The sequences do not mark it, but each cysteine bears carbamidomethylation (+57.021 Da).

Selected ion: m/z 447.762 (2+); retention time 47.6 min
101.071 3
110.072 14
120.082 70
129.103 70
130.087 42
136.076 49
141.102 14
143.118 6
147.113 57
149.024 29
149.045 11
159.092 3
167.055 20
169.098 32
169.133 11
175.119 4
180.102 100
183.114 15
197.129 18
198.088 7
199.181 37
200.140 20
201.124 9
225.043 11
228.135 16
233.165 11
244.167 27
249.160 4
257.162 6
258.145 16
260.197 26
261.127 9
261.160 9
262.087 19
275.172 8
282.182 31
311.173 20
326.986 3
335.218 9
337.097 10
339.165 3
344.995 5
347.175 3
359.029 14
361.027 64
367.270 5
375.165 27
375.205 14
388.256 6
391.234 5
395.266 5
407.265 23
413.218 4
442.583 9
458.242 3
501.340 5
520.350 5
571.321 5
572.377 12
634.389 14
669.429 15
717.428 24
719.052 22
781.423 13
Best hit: LM[Oxidation]NLFLK
Probability: 0.75
Alternatives: IM[Oxidation]NLFLK (confidence 0.20)
These differ only by I and L, which have the same mass.
Neutral mass: 893.509 Da
Matched peaks (top candidate):
ion	m/z
y1 +K	147.11
y2 +L	260.20
y3 +F	407.27
y4 +L	520.35
y5 +N	634.39
y6 +M[Oxidation]	781.42
b2 +LM[Oxidation]	261.13
b3 +N	375.17
y1-H2O	129.10
y1-NH3	130.09
y6-CH4SO	717.43
b2-CH4SO	197.13
b3-CH4SO	311.17
b5-CH4SO	571.32
a3	347.18
int NLF	375.21
Imm-F	120.08
Probably mixed in: LIPALLQK/2 at m/z 448.30, with y2 275.17, y3 388.26, b4 395.27, y4 501.34, y5 572.38, y6 669.43

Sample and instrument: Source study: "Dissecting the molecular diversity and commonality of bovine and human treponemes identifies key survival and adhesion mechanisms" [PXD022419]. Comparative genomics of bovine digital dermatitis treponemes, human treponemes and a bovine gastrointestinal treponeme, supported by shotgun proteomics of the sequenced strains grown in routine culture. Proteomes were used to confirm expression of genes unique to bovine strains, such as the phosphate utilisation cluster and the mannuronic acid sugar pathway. Conditions of this sample: material: cell pellet. Cleaved with trypsin. Acquired on Q Exactive.